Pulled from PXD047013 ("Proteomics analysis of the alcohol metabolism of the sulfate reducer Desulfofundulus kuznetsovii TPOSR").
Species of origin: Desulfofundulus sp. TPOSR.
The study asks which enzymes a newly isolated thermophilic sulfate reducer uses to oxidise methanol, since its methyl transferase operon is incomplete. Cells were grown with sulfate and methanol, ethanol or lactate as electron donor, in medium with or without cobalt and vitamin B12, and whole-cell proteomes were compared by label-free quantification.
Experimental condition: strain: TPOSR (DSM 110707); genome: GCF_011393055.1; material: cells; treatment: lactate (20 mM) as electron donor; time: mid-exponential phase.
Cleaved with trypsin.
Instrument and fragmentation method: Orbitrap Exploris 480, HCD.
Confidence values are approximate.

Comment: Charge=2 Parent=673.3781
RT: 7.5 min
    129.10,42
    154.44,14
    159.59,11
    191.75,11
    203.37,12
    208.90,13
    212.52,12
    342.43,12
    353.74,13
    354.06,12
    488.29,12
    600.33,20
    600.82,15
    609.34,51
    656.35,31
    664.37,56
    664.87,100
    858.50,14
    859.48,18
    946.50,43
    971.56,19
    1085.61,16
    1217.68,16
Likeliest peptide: KGTISGKGELNNK, probability 0.99
Molecular formula: C56H100N18O20
Intensity explained: 60%
Backbone bonds with an ion: 7 of 12
Observed mass: 1344.742 Da
Order not shown by the fragments: G2-I4, G6-E9
Fragment annotation:
129.10: y1-H2O
488.29: y4
600.33: b12++
600.82: y12-NH3++
609.34: y12++
664.87: precursor-NH3++
859.48: y8
946.50: y9
971.56: b10
1085.61: b11